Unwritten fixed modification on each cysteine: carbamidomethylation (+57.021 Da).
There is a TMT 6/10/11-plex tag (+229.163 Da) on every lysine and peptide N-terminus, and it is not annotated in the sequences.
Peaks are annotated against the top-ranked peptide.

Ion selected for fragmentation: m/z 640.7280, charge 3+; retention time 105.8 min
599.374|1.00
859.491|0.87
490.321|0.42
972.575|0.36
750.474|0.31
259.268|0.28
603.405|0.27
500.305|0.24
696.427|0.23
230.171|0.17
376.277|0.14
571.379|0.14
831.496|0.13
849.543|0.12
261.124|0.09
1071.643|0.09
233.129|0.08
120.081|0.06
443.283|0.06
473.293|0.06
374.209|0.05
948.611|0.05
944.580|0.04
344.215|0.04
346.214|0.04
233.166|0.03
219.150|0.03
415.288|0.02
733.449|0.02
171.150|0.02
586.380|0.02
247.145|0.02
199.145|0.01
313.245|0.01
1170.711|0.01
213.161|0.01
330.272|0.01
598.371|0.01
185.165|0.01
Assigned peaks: 599.37 (b4), 859.49 (b6), 490.32 (y2), 972.58 (b7), 750.47 (y4), 603.41 (y3), 500.31 (b3), 696.43 (b5), 230.17 (intact tag), 376.28 (y1), 571.38 (a4), 831.50 (a6), 849.54 (y5), 261.12 (internal PY), 1071.64 (b8), 233.13 (internal PY-CO), 120.08 (imm(F)), 443.28 (b2), 473.29 (y2-NH3), 374.21 (internal PYI), 948.61 (y6), 944.58 (a7), 344.22 (b1), 346.21 (internal VVF), 219.15 (internal VF-CO), 415.29 (a2), 733.45 (y4-NH3), 171.15 (internal VV-CO), 586.38 (y3-NH3), 247.15 (internal VF), 199.15 (internal VV), 1170.71 (b9), 213.16 (internal IV), 185.17 (internal IV-CO)
Ranked matches:
1. NVGVPYIVVFLNK: 99%
Modifications: only the fixed ones
Elemental formula: C87[13C]8H152N18[15N]2O21
Calculated monoisotopic mass: 1919.1650 Da
Matched intensity: 94%
Cleavages seen: 12 of 12
From protein: Elongation factor Tu (tuf, P33166)
Species: Bacillus subtilis
Observed mass: 1919.162 Da
Stretches of unproven order: none

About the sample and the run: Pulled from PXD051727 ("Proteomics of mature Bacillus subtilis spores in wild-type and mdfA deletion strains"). The biological material was derived from Bacillus subtilis PY79. The sample: strain: PY79; material: mature spores; extract: high pH reversed-phase peptide fraction; fraction: 8. Protein digestion was performed with trypsin. MS used: Orbitrap Fusion.